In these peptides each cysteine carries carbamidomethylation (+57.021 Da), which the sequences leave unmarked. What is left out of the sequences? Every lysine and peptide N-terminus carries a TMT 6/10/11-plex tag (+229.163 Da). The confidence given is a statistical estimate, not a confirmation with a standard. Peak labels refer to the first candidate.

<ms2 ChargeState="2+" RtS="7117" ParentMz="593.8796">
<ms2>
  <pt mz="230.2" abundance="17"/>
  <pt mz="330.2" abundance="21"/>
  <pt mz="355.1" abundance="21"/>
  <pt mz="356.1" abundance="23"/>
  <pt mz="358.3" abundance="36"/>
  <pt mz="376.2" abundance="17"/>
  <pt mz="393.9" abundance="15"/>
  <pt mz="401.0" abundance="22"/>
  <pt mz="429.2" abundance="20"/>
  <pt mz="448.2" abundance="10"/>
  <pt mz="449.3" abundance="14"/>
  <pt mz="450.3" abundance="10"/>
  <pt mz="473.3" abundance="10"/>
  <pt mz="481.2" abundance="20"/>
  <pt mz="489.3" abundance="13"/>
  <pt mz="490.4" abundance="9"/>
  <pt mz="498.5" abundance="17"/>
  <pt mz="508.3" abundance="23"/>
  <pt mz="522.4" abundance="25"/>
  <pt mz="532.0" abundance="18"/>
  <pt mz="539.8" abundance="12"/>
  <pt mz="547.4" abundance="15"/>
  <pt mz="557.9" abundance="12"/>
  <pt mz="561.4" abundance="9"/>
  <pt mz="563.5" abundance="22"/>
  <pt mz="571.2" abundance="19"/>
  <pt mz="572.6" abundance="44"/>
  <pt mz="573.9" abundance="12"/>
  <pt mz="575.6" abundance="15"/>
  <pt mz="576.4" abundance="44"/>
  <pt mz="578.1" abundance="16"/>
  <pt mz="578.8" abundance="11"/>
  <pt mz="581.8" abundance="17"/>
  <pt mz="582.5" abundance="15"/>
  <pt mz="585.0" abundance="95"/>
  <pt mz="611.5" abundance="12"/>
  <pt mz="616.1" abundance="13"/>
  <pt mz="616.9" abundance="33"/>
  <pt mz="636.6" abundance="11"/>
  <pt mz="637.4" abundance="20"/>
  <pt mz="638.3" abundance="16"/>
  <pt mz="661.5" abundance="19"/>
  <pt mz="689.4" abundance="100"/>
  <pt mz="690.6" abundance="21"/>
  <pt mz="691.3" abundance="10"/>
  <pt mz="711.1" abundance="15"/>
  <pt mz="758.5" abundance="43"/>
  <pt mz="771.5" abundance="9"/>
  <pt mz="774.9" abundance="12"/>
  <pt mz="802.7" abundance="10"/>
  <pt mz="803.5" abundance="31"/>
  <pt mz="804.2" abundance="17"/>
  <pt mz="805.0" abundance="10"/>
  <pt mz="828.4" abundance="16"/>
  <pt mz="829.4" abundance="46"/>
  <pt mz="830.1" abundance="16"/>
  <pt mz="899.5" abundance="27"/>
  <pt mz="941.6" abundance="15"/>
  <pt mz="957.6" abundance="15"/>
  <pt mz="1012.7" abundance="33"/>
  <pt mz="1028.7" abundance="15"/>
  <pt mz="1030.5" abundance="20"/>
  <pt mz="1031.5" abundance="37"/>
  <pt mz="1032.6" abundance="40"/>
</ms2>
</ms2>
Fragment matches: 498.5: y4, 611.5: y5 +L, 758.5: y6 +F, 829.4: y7 +A, 358.3: b1 +Q, 429.2: b2 +A, 576.4: b3 +F, 689.4: b4 +L, 899.5: b6 +PL, 1012.7: b7 +L, 330.2: a1, 585.0: prec-18(2+), 690.6: b4 13C
Possible identities:
  QAFLPLLR (99%)
Mods: only the fixed ones
Calculated monoisotopic mass: 1185.7437 Da
Error: +0.8 ppm
Taxon: Paratrimastix pyriformis
Measured neutral mass: 1185.745 Da
Stretches of unproven order: P5-L6

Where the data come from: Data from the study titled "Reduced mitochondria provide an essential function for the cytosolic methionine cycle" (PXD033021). Biological source: Paratrimastix pyriformis. Peptides were generated by digestion with trypsin. Instrument used: Orbitrap Fusion. Fragmentation used: CID. Fragments were measured at unit resolution, so match them within 0.5 m/z.